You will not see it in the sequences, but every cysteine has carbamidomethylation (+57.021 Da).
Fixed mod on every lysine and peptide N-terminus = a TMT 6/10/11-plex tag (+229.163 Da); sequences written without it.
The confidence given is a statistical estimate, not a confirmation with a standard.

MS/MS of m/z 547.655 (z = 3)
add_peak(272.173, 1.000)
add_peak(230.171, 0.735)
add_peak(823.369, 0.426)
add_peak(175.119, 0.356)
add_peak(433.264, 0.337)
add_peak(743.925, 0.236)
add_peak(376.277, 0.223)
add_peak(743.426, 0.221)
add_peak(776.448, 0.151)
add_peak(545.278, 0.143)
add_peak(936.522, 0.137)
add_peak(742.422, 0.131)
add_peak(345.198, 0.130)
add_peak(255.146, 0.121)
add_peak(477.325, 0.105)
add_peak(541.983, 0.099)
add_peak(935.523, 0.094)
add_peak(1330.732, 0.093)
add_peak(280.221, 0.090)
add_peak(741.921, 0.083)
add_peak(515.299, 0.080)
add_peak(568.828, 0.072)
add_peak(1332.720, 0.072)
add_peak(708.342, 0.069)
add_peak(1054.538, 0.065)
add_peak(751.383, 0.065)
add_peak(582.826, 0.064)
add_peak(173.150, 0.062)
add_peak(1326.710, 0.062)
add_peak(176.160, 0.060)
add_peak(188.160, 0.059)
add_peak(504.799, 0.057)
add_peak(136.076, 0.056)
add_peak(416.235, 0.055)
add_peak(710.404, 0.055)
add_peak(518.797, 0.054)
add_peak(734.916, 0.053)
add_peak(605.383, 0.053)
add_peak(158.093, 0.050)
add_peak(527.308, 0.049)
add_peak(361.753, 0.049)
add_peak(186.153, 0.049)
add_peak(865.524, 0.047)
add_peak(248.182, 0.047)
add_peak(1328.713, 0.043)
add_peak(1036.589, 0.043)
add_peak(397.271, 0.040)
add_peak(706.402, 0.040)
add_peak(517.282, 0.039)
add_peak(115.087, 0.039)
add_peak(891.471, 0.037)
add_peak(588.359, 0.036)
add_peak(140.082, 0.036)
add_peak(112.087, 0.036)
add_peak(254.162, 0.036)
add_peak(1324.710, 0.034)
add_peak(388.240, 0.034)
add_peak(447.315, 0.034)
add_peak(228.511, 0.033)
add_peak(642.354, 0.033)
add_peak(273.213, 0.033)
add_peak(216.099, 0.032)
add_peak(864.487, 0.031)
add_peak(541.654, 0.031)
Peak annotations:
| m/z | ion |
|---|---|
| 376.277 | y1 +K |
| 477.325 | y2 +T |
| 605.383 | y3 +Q |
| 776.448 | y5 +GN |
| 891.471 | y6 +D |
| 1054.538 | y7 +Y |
| 865.524 | b3 +KYD |
| 433.264 | b3 2+ |
| 1036.589 | b5 +GN |
| 518.797 | b5 2+ |
| 582.826 | b6 2+ +Q |
| 588.359 | y3-NH3 |
| 541.654 | precursor-H2O 3+ |
| 541.983 | precursor-NH3 3+ |
| 136.076 | immonium Y |
| 230.171 | whole tag |
Best hit: KYDGNQTK, probability 0.99
Formula: C64[13C]12H124N15[15N]3O21
Calculated monoisotopic mass: 1639.9502 Da
Backbone bonds with an ion: 6 of 7
From protein: ER-localized J domain-containing protein 5 (ERJ5, P43613)
Protein positions: 259-266
Organism: Saccharomyces cerevisiae
Measured neutral mass: 1639.943 Da

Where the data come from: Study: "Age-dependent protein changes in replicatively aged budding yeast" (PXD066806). In terms of species, the sample is from Saccharomyces cerevisiae. Sample conditions: strain: BY4743 (diploid); material: isolated nuclei. Protein digestion was performed with trypsin. Note that the instrument was Q Exactive.